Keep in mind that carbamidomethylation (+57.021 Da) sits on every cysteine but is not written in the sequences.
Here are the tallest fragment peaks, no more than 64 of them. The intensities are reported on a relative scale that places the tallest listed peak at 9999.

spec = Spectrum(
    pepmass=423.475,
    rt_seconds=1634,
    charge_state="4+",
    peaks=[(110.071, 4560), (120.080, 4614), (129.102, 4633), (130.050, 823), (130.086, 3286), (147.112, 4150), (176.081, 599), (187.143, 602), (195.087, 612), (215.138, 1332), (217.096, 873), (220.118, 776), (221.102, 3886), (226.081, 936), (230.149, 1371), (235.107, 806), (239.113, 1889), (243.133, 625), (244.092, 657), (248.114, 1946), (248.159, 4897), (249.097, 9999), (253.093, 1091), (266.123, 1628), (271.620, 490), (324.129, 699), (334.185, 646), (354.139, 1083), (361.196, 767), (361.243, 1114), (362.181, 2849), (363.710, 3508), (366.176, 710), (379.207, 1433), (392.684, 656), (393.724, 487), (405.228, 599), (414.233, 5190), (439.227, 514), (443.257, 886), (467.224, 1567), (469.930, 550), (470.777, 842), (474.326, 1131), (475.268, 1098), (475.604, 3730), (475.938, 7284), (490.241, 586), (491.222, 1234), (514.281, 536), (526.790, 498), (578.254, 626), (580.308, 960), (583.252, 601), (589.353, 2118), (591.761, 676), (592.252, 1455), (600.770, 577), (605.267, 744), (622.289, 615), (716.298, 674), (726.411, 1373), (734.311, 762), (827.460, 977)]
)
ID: QHLENELTHDIITK 0.99
Elemental formula: C73H119N21O25
Explained intensity: 71%
Backbone bonds with an ion: 11 of 13
Protein match: Alpha-1-antitrypsin (SERPINA1, P01009)
Location: 285-298
Measured neutral mass: 1689.871 Da
Order taken from the database: Q1-H2, E4-N5
Fragment ions:
147.112  y1
248.159  y2
361.243  y3
474.326  y4
589.353  y5
726.411  y6
363.710  y6^2
827.460  y7
414.233  y7^2
470.777  y8^2
266.123  b2
379.207  b3
622.289  b5
129.102  y1-H2O
130.086  y1-NH3
230.149  y2-H2O
405.228  y7-H2O^2
248.114  b2-H2O
249.097  b2-NH3
361.196  b3-H2O
362.181  b3-NH3
490.241  b4-H2O
491.222  b4-NH3
605.267  b5-NH3
734.311  b6-NH3
600.770  b10-NH3^2
187.143  int. LT-CO
215.138  int. LT
221.102  int. TH-H2O
226.081  int. EN-H2O
239.113  int. TH
243.133  int. LE
244.092  int. EN
253.093  int. HD
354.139  int. THD
366.176  int. HDI
467.224  int. LTHD
110.071  immonium H

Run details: The sample was prepared from Homo sapiens. Sample details: material: urine; clinical group: healthy; extract: protein fraction (ultrafiltration retentate, digested); fraction: fraction 7-9; method: LC-MS/MS, Q Exactive. Fragmented by HCD.